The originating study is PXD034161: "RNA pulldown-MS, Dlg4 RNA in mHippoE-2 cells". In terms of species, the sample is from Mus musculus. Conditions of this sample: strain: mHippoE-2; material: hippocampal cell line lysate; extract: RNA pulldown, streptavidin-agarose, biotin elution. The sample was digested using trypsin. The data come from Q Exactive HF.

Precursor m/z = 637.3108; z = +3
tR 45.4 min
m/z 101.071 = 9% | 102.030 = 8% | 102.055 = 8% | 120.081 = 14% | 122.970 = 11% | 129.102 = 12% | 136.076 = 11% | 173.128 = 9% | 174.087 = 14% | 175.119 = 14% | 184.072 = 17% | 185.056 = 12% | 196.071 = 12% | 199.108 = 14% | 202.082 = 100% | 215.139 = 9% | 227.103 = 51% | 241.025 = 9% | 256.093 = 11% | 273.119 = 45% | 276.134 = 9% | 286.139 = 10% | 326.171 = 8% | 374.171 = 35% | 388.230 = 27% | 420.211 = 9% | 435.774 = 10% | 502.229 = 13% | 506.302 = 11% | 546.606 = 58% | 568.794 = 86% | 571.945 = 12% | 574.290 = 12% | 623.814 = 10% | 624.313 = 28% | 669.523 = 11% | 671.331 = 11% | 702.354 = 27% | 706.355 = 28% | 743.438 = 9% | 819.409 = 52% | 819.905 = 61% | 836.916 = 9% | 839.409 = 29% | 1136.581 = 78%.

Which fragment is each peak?
ion	m/z
imm Q	101.07
imm E	102.06
imm F	120.08
a2	174.09
y1	175.12
b2-H2O	184.07
b2-NH3	185.06
internal-PE-CO	199.11
b2	202.08
internal-PE	227.10
b3-NH3	256.09
b3	273.12
internal-FQ	276.13
internal-PEF	374.17
y3	388.23
y7^2+	420.21
internal-PEFQ	502.23
y14^3+	546.61
y10^2+	568.79
y5	574.29
y11-H2O^2+	623.81
y11-NH3^2+	624.31
y6	702.35
y12^2+	706.36
y14^2+	819.41
y14^2+ M+1	819.91
y7	839.41
y10	1136.58

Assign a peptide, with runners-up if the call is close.
NSAPEFQPSLHQADNVR (0.99)